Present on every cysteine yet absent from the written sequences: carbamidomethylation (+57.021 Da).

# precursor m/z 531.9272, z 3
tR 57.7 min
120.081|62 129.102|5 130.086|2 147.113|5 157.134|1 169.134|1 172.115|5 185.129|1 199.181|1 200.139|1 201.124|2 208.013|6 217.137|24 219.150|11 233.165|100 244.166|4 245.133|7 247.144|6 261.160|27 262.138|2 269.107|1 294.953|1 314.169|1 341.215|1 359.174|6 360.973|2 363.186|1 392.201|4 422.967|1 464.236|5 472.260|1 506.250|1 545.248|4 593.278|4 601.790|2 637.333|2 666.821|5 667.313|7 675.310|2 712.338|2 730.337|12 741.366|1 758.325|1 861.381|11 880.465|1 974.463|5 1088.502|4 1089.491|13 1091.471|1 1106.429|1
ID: FIMLN(+0.98)LMHETTDK (99%)
PTMs: deamidation on N5; Formula: C70H112N16O22S2; Monoisotopic mass: 1592.7579 Da; Error: +1.2 ppm; Bonds covered: 11 of 12; Species: Homo sapiens; Neutral mass: 1592.760 Da; Residues whose order the peaks leave open: F1-I2
Assigned peaks: 120.081 imm. F; 129.102 y1-H2O; 130.086 y1-NH3; 147.113 y1; 217.137 int(IM-CO); 233.165 a2; 245.133 int(IM); 261.160 b2; 262.138 y2; 269.107 int(MH); 363.186 y3; 392.201 b3; 464.236 y4; 545.248 y9²⁺; 593.278 y5; 601.790 y10²⁺; 666.821 b11²⁺; 667.313 y11²⁺; 730.337 y6; 861.381 y7; 974.463 y8; 1089.491 y9

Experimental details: Organism(s): Homo sapiens. Digestion enzyme: trypsin. Peptide fragmentation: HCD.